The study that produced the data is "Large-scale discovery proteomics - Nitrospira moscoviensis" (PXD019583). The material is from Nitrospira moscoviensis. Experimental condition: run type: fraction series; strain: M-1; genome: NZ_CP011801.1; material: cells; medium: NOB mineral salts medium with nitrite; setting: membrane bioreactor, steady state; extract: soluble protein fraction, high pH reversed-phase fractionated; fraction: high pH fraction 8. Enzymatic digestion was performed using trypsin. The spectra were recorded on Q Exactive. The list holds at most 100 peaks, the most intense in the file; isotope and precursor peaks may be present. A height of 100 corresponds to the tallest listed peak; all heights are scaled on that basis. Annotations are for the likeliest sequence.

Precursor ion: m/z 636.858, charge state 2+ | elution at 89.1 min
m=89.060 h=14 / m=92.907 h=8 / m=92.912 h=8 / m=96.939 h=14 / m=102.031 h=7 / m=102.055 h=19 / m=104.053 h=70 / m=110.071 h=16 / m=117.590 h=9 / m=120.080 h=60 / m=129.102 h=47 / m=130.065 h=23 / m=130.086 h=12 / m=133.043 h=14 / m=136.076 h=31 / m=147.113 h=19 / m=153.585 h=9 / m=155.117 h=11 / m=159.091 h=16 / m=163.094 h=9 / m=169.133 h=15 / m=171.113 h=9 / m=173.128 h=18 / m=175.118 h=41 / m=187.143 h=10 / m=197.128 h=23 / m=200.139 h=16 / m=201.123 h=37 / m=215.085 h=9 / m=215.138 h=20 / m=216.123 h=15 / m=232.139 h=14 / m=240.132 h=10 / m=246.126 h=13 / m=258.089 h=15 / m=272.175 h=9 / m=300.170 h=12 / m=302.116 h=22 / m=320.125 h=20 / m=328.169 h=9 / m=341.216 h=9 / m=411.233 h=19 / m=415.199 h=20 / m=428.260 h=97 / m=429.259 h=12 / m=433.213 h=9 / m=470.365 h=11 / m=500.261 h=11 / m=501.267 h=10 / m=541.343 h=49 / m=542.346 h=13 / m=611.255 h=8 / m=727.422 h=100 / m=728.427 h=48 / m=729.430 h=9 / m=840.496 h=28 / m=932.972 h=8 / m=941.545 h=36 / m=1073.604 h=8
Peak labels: 175.118: y1 | 232.139: y2 | 428.260: y4 | 541.343: y5 | 727.422: y6 | 941.545: y8 | 201.123: b2 | 433.213: b4 | 411.233: y4-NH3 | 415.199: b4-H2O | 173.128: a2 | 169.133: int. PV-CO | 187.143: int. TL-CO | 197.128: int. PV | 215.138: int. TL | 272.175: int. LW-CO | 300.170: int. LW | 302.116: int. SMT-H2O | 320.125: int. SMT | 104.053: M immonium | 159.091: W immonium | 429.259: y4+i | 542.346: y5+i | 728.427: y6+i | 729.430: y6+2i
ID: LSMTLWLPVGR
P(correct): 0.99
Modified residues: none
Formula: C59H97N15O14S
Share of listed intensity explained: 59%
Bond coverage: 8 of 10
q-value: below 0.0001
Source protein: PAS domain S-box protein (NITMOv2_1448, A0A0K2GAA4)